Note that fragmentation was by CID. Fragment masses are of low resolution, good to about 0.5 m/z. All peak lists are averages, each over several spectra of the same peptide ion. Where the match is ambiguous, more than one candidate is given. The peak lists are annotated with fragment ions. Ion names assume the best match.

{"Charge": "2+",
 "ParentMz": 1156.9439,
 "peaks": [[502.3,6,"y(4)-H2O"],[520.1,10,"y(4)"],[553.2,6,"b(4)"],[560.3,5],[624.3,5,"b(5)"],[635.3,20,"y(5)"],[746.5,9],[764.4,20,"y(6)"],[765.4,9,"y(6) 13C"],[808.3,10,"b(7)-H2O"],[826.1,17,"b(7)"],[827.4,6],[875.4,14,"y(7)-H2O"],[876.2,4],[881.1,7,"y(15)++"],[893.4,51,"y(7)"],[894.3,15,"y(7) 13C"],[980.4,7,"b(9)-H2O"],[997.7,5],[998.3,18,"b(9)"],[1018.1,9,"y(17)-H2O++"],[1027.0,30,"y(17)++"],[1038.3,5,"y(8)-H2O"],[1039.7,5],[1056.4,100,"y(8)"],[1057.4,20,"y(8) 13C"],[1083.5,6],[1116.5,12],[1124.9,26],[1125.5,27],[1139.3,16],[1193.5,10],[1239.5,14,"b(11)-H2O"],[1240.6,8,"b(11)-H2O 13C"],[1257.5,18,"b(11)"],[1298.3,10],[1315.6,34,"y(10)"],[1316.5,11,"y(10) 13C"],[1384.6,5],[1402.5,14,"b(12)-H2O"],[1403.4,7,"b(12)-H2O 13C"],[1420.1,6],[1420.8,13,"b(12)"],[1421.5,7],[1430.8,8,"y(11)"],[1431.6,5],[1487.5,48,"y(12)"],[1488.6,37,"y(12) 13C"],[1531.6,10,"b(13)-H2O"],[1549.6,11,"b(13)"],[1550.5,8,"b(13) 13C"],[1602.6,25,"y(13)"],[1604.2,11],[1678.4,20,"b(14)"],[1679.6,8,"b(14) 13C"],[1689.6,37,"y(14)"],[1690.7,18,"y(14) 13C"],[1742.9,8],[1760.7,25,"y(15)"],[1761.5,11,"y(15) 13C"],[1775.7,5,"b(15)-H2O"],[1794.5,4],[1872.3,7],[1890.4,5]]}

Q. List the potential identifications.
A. IM(ox)YEASDGDC(cam)VYEEDEDTR
ID confidence: high

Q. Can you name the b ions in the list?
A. b4, b5, b7, b9, b11, b12, b13 and b14.